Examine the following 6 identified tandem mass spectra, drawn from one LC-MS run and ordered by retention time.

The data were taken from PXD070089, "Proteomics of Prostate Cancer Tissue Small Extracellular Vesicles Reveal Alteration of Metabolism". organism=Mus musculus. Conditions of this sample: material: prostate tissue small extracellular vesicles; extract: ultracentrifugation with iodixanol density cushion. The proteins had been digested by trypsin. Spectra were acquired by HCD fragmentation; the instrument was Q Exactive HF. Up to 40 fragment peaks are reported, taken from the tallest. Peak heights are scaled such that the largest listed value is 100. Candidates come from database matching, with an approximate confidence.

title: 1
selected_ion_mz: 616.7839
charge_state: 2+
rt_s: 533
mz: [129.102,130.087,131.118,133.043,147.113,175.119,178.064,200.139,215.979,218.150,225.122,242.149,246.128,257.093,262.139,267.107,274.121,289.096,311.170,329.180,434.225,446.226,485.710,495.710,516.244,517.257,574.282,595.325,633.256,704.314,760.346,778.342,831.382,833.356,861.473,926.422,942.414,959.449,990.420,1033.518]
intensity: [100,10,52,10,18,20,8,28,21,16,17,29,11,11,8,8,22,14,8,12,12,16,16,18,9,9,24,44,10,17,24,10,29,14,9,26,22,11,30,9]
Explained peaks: 147.113 -> y1 | 262.139 -> y2 | 517.257 -> y5 | 574.282 -> y6 | 760.346 -> y8 | 831.382 -> y9 | 959.449 -> y10 | 274.121 -> b2 | 129.102 -> y1-H2O | 130.087 -> y1-NH3 | 942.414 -> y10-NH3 | 246.128 -> a2 | 133.043 -> immonium C(cam)
Best hit: IC[Carbamidomethyl]QAGEGPSADK [0.99]
Formula: C49H81N15O20S
Calculated monoisotopic mass: 1231.5503 Da
Error: +2.4 ppm
Bond coverage: 7 of 11
Protein: Polymeric immunoglobulin receptor (Pigr, O70570)
Position in protein: 219-230

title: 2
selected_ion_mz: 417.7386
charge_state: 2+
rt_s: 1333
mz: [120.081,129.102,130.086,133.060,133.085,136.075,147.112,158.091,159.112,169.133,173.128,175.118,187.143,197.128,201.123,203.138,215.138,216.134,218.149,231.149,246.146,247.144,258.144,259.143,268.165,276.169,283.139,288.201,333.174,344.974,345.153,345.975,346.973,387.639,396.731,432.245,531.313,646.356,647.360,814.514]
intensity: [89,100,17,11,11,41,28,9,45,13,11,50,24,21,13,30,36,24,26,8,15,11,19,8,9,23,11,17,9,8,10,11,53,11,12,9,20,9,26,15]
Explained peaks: 147.112 -> y1 | 218.149 -> y2 | 333.174 -> y3 | 432.245 -> y4 | 531.313 -> y5 | 130.086 -> y1-NH3 | 201.123 -> y2-NH3 | 129.102 -> a2 | 276.169 -> a3 | 120.081 -> immonium F
Best hit: VGFVVDAK [0.99]
Formula: C39H63N9O11
Calculated monoisotopic mass: 833.4647 Da
Error: -2.5 ppm
Bond coverage: 5 of 7
Protein: Filamin-B (Flnb, Q80X90)
Position in protein: 1634-1641

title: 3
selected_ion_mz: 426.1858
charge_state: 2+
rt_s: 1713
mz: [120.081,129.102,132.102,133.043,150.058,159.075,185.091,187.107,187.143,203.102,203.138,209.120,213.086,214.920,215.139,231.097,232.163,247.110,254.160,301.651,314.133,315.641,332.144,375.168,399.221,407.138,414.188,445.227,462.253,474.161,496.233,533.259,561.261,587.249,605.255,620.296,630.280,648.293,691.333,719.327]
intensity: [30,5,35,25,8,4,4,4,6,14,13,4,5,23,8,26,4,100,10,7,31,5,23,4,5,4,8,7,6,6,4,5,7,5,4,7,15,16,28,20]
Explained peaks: 150.058 -> y1 | 247.110 -> y2 | 407.138 -> y3 | 231.097 -> b2 | 332.144 -> b3 | 445.227 -> b4 | 605.255 -> b5 | 213.086 -> b2-H2O | 314.133 -> b3-H2O | 587.249 -> b5-H2O | 203.102 -> a2 | 187.143 -> internal TL-CO | 215.139 -> internal TL | 375.168 -> internal TLC[Carbamidomethyl] | 133.043 -> immonium C(cam)
Best hit: TETLC[Carbamidomethyl]PM [0.98]
Formula: C34H58N8O13S2
Calculated monoisotopic mass: 850.3565 Da
Error: +0.7 ppm
Bond coverage: 5 of 6
Protein: Mucin-2 (Fcgbpl1, E9PVG8)
Position in protein: 710-716

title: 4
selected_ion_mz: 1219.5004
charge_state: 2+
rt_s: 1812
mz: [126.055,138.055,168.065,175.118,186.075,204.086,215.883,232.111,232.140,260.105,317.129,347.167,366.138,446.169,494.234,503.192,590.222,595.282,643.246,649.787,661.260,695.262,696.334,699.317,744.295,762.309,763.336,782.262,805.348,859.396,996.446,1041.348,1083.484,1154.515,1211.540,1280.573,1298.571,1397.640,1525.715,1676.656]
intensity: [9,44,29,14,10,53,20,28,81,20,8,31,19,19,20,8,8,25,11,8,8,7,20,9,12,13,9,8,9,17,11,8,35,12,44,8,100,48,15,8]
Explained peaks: 175.118 -> y1 | 232.140 -> y2 | 347.167 -> y3 | 494.234 -> y4 | 595.282 -> y5 | 696.334 -> y6 | 859.396 -> y7 | 996.446 -> y8 | 1083.484 -> y9 | 1154.515 -> y10 | 1211.540 -> y11 | 1298.571 -> y12 | 649.787 -> y12^2 | 1397.640 -> y13 | 699.317 -> y13^2 | 1525.715 -> y14 | 260.105 -> b2 | 317.129 -> b3 | 446.169 -> b4 | 503.192 -> b5 | 590.222 -> b6 | 661.260 -> b7 | 762.309 -> b8 | 1041.348 -> b10 | 1280.573 -> y12-H2O | 643.246 -> b7-H2O | 744.295 -> b8-H2O | 232.111 -> a2
Best hit: C[Carbamidomethyl]VGEGSATC[Trioxidation]QVSGASHYTTFDGR [0.90]
Formula: C97H148N30O40S2
Calculated monoisotopic mass: 2436.9911 Da
Error: -2.0 ppm
Bond coverage: 21 of 22
Protein: Mucin-2 (Fcgbpl1, E9PVG8)
Position in protein: 826-848

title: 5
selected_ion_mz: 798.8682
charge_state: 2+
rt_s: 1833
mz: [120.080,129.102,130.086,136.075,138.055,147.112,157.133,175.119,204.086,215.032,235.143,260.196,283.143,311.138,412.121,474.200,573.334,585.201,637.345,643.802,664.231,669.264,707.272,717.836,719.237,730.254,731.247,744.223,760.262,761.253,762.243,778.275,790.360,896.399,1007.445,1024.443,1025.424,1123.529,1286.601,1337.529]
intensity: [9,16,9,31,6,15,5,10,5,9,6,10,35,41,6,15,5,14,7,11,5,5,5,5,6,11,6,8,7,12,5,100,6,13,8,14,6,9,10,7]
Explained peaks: 147.112 -> y1 | 260.196 -> y2 | 573.334 -> y5 | 896.399 -> y8 | 1123.529 -> y10 | 1286.601 -> y11 | 643.802 -> y11^2 | 311.138 -> b2 | 474.200 -> b3 | 1337.529 -> b11 | 129.102 -> y1-H2O | 130.086 -> y1-NH3 | 1007.445 -> y9-NH3 | 283.143 -> a2 | 790.360 -> p-NH3^2 | 120.080 -> immonium F | 136.075 -> immonium Y
Best hit: YFYVQGEDQGQLK plus a sodium ion in place of a proton (+21.982 Da), site not determined [0.90]

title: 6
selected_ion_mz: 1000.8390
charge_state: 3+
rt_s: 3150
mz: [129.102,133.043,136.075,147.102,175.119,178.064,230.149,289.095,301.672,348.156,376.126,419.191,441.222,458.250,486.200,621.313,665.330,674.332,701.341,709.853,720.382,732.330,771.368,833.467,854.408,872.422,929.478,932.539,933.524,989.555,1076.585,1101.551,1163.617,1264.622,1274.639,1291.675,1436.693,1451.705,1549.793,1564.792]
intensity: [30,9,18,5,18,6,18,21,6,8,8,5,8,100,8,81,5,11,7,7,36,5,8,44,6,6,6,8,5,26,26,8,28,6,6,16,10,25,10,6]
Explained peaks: 175.119 -> y1 | 458.250 -> y3 | 621.313 -> y4 | 720.382 -> y5 | 833.467 -> y6 | 932.539 -> y7 | 989.555 -> y8 | 1076.585 -> y9 | 1163.617 -> y10 | 1291.675 -> y11 | 1451.705 -> y12 | 1564.792 -> y13 | 230.149 -> b2 | 929.478 -> b8 | 1101.551 -> b10 | 1264.622 -> b11 | 1549.793 -> b14 | 441.222 -> y3-NH3 | 1274.639 -> y11-NH3 | 674.332 -> b12-H2O^2 | 709.853 -> b13-H2O^2 | 289.095 -> internal C[Carbamidomethyl]Q | 376.126 -> internal C[Carbamidomethyl]QS | 486.200 -> internal PLC[Carbamidomethyl]D | 133.043 -> immonium C(cam) | 136.075 -> immonium Y
Best hit: TKPLC[Carbamidomethyl]DTLATYTAIC[Carbamidomethyl]QSSGVIVYPWR [0.98]
Formula: C134H210N34O40S2
Calculated monoisotopic mass: 2999.4885 Da
Error: +2.2 ppm
Bond coverage: 16 of 25
Protein: Mucin-2 (Fcgbpl1, E9PVG8)
Position in protein: 684-709